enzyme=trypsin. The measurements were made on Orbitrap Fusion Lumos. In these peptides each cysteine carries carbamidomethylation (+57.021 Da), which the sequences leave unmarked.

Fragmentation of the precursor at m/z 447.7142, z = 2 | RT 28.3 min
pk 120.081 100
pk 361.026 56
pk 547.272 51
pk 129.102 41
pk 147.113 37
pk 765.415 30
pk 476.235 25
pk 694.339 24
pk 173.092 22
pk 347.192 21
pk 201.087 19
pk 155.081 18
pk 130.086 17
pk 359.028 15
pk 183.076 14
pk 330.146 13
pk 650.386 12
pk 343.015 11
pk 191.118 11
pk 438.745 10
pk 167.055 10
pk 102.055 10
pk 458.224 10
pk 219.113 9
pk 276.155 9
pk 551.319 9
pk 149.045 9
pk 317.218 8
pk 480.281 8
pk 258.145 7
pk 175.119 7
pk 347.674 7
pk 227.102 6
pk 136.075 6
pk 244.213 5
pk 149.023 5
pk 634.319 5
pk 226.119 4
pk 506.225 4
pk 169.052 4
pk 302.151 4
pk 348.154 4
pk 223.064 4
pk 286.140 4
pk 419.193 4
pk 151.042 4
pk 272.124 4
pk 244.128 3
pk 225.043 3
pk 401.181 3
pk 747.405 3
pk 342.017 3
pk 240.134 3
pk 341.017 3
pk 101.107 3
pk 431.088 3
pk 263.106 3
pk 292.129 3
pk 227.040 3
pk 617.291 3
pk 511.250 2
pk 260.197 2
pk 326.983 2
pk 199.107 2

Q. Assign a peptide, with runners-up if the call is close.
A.
1. EAFAEAEK (99%)

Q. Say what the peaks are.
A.
F immonium: 120.08
y5+: 547.27
y1-H2O+: 129.10
y1+: 147.11
y4+: 476.24
y6+: 694.34
a2+: 173.09
y3+: 347.19
b2+: 201.09
y1-NH3+: 130.09
b2-H2O+: 183.08
b3-H2O+: 330.15
int(AF-CO): 191.12
a1+: 102.06
y4-H2O+: 458.22
int(AF): 219.11
y2+: 276.16
y2-H2O+: 258.15
y6++: 347.67
b3+: 348.15
b4+: 419.19
int(AEA): 272.12
b4-H2O+: 401.18
K immonium: 101.11

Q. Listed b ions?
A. b2, b3 and b4.

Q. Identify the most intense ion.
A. m/z 120.081 is identified as F immonium, representing the immonium ion of phenylalanine.